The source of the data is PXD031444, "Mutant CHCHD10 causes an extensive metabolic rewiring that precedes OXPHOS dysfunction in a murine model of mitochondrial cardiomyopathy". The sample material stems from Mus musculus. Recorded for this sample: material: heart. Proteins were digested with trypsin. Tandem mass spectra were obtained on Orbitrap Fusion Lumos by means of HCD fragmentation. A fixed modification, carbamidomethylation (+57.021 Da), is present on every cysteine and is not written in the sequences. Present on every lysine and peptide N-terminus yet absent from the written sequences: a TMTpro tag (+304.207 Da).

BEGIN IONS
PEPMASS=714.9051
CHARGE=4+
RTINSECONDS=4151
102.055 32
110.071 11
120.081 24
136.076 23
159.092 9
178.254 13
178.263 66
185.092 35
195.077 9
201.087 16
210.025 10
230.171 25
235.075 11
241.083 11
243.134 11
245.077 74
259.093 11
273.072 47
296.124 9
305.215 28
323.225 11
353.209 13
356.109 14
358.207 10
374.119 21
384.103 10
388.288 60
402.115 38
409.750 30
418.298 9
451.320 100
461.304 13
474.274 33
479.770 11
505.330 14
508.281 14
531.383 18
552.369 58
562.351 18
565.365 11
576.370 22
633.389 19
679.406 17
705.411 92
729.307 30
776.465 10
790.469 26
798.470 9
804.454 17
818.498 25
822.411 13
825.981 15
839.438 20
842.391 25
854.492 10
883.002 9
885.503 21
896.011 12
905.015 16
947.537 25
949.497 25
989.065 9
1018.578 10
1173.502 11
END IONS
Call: TVAELEAEKAGTVSM(ox)YTK
Posterior probability: 0.99
Also possible: none
Chemical formula: C107[13C]21H213N23[15N]6O40S
Mass error: +4.9 ppm
Share of listed intensity explained: 40%
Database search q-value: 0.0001
Observed mass: 2855.591 Da
Peak annotations: 451.320 y1, 705.411 b4, 552.369 y2, 102.055 Imm-E, 305.215 tag ion, 790.469 b9++, 949.497 y5, 818.498 b5, 947.537 b6, 136.076 Imm-Y, 576.370 b3, 885.503 y5-CH4SO, 633.389 internal-AEK, 905.015 b12++, 825.981 b10++, 505.330 b2, 896.011 b12-H2O++, 854.492 b11++, 1018.578 b7, 798.470 y4-CH4SO, 989.065 b14-H2O++